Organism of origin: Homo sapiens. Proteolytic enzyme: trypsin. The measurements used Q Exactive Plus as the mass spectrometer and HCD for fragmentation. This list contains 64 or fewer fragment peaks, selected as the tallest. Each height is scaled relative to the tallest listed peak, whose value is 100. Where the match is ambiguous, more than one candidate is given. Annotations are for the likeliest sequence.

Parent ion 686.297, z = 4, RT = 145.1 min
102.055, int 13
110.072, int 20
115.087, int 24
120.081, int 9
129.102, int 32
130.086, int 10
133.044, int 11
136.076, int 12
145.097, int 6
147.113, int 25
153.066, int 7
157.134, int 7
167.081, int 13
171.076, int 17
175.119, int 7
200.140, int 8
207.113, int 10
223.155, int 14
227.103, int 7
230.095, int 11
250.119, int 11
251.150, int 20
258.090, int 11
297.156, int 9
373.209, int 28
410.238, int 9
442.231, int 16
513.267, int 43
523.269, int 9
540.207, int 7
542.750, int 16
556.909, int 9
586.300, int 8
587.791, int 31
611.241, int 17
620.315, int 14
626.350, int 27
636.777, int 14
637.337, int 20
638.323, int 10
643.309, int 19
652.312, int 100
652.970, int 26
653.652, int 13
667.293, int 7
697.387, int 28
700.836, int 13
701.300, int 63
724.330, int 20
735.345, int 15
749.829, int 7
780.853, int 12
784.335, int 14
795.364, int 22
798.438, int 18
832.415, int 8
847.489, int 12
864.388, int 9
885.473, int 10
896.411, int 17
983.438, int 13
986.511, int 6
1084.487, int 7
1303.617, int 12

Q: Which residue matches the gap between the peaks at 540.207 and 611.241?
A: The gap amounts to 71.034; the matching residue is alanine (A) at residue mass 71.037.

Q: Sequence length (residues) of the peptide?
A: 23 amino acid residues.

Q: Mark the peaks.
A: y1 (147.113), y3 (373.209), y4 (540.207), y5 (611.241), y6 (724.330), y7 (795.364), y8 (896.411), y9 (983.438), y10 (1084.487), y10(2+) (542.750), b2 (251.150), b5 (637.337), b10(2+) (636.777), b11(2+) (701.300), b12(2+) (749.829), y1-18 (129.102), y1-17 (130.086), y4-98 (442.231), y5-98 (513.267), y6-98 (626.350), y7-98 (697.387), y8-98 (798.438), y9-98 (885.473), y10-98 (986.511), b9-98(2+) (523.269), b10-98(2+) (587.791), b11-98 (1303.617), b11-98(2+) (652.312), b12-98(2+) (700.836), b13-98(2+) (780.853), a2 (223.155), internal EP (227.103), internal PC(+57.02)-28 (230.095), internal PC(+57.02) (258.090), imm. E (102.055), imm. H (110.072), imm. C(cam) (133.044)

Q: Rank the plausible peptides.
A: HIKEEPLS(+79.97)EEEPC(+57.02)TSTAIAS(+79.97)PEK (confident, 99%)

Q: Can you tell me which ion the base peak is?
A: For m/z 652.312, the assignment is b11-98(2+): the first 11 residues (HIKEEPLSEEE), charge 2+ after loss of phosphoric acid.

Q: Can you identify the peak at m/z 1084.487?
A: You are looking at y10 at m/z 1084.487, which corresponds to the last 10 residues (TSTAIASPEK), charge 1+.